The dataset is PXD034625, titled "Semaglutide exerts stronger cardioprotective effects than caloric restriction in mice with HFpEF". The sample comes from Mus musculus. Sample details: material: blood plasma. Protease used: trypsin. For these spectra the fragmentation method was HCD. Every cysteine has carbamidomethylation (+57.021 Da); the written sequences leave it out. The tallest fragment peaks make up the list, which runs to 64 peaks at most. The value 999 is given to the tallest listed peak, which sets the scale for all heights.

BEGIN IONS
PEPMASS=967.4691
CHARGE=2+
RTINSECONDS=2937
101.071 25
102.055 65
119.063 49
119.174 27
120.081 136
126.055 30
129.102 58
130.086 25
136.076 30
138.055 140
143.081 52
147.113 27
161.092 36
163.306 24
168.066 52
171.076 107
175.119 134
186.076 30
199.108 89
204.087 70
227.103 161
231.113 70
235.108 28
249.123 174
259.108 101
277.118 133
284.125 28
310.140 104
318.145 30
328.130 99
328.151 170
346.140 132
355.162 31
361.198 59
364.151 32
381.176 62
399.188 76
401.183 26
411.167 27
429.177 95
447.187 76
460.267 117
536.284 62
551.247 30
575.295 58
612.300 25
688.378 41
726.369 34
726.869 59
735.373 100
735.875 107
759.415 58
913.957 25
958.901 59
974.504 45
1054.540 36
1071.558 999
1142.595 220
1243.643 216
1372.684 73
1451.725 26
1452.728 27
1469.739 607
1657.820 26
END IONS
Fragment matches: 175.119 y1, 361.198 y2, 460.267 y3, 575.295 y4, 688.378 y5, 759.415 y6, 974.504 y8, 1071.558 y9, 536.284 y9++, 1142.595 y10, 1243.643 y11, 1372.684 y12, 1469.739 y13, 735.373 y13++, 1657.820 y15, 277.118 b2, 364.151 b3, 1054.540 y9-NH3, 1451.725 y13-H2O, 726.369 y13-H2O++, 259.108 b2-H2O, 346.140 b3-H2O, 447.187 b4-H2O, 102.055 a1, 249.123 a2, 199.108 internal-TP, 227.103 internal-PE, 235.108 internal-FS, 310.140 internal-TPE-H2O, 328.151 internal-TPE, 399.188 internal-PETA, 401.183 internal-DVW, 612.300 internal-PSQALD, 101.071 imm(Q), 120.081 imm(F), 726.869 y13-H2O++ isotope, 735.875 y13++ isotope, 1452.728 y13-H2O isotope
Top hit: EFSTPETAPSQALDVWR [very high, 99%]
Mods: none; Elemental formula: C86H128N22O29; Backbone bonds with an ion: 14 of 16; Protein match: Oncostatin-M-specific receptor subunit beta (Osmr, O70458); Measured neutral mass: 1932.924 Da